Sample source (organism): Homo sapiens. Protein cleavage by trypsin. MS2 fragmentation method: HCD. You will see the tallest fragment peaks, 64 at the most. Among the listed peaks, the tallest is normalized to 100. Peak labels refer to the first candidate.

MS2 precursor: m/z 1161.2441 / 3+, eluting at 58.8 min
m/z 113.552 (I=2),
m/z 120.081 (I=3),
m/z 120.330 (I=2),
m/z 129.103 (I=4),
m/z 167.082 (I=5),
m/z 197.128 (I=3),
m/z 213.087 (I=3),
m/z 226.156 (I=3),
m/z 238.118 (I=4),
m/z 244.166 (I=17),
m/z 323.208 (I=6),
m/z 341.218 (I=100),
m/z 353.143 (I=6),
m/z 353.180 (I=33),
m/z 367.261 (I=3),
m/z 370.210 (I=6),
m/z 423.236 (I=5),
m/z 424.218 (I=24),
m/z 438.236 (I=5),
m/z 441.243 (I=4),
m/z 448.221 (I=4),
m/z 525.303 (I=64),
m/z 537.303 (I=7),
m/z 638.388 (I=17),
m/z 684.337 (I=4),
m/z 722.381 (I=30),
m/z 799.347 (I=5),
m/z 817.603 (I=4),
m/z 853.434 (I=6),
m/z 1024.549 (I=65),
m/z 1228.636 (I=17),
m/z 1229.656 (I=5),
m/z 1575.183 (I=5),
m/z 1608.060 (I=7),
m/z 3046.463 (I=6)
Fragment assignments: y2+ (244.166); y3+ (341.218); y5+ (525.303); y6+ (638.388); y10+ (1024.549); y12+ (1228.636); b3+ (370.210); b4+ (441.243); y1-H2O+ (129.103); y2-H2O+ (226.156); y3-H2O+ (323.208); b3-NH3+ (353.180); b4-H2O+ (423.236); b4-NH3+ (424.218); b5-NH3+ (537.303); b7-NH3+ (722.381); int DP (213.087); immonium F (120.081)
Candidate sequences:
1. QLQAINAMIDPDGTLEALNNMGFPSAMLPSPPK | good
Modified residues: none | Formula: C152H245N39O48S3 | Mass error: +0.4 ppm | Bonds covered: 8 of 32 | Order not shown by the fragments: Q1-Q3, I5-M21, G22-F23, P24-M27, P29-S30, P32-K33